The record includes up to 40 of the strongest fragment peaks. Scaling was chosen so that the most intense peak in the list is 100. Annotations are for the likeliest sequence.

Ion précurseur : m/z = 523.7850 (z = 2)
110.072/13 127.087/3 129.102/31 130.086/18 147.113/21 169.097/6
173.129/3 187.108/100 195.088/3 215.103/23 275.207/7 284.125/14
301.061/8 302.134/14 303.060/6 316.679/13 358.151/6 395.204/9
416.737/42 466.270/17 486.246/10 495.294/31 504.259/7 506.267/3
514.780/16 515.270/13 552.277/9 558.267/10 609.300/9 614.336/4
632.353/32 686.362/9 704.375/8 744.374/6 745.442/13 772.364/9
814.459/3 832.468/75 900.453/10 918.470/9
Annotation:
y_1 +K	147.113
y_2 +K	275.207
y_4 +GY	495.294
y_5 +H	632.353
y_5++	316.679
y_6 +L	745.442
y_7 +S	832.468
y_7++	416.737
y_8++ +V	466.270
b_2 +DV	215.103
b_3 +S	302.134
b_5 +LH	552.277
b_6 +G	609.300
b_7 +Y	772.364
b_8 +K	900.453
y_1-H2O	129.102
y_1-NH3	130.086
y_7-H2O	814.459
b_3-H2O	284.125
a_2	187.108
precursor-H2O++	514.780
precursor-NH3++	515.270
internal HG	195.088
internal HGY	358.151
internal SLHG	395.204
internal HGYK	486.246
H immonium	110.072
Ranking:
1) DVSLHGYKK (very strong, 99%)
Modifications: none | Molecular formula: C47H75N13O14 | Calculated mass: 1045.5556 Da | Precursor mass error: -0.2 ppm | Backbone bonds with an ion: 8 of 8 | Source protein: Twinfilin-1 (TWF1, Q12792) | Position in protein: 128-136 | Observed mass: 1045.555 Da

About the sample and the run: The origin of the sample is Homo sapiens. For these spectra the fragmentation method was HCD.